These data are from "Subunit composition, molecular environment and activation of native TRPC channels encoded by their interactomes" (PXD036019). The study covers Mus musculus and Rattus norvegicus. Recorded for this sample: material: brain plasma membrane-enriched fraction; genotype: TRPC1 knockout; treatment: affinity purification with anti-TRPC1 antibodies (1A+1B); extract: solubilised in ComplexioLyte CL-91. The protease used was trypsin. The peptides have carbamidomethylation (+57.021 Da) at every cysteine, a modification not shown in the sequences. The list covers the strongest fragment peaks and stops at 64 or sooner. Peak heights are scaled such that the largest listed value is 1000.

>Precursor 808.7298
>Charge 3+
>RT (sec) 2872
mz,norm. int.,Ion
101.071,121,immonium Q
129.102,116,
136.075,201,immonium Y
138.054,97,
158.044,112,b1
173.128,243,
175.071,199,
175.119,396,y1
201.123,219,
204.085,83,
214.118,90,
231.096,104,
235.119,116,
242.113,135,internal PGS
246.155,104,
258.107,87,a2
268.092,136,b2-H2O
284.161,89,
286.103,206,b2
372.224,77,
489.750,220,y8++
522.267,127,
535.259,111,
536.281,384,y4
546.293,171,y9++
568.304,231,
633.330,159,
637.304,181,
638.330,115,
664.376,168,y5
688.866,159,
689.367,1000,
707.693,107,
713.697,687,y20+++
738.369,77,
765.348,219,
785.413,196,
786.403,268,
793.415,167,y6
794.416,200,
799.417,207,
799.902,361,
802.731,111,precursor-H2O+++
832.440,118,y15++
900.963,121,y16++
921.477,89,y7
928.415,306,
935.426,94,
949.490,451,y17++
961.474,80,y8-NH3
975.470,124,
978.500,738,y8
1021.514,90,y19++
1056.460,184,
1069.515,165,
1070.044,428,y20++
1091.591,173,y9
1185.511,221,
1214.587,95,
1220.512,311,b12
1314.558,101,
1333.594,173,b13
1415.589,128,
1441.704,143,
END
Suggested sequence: [Formyl]-EQPGSPHSVSGEILGQEKPTYR, probability 85%
Modified residues: formylation on the N-terminus
Intensity explained: 47%
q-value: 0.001
Source protein: Protein piccolo (Pclo, Q9QYX7)
Measured neutral mass: 2423.168 Da
Stretches of unproven order: G4-S5, S8-E12, P19-Y21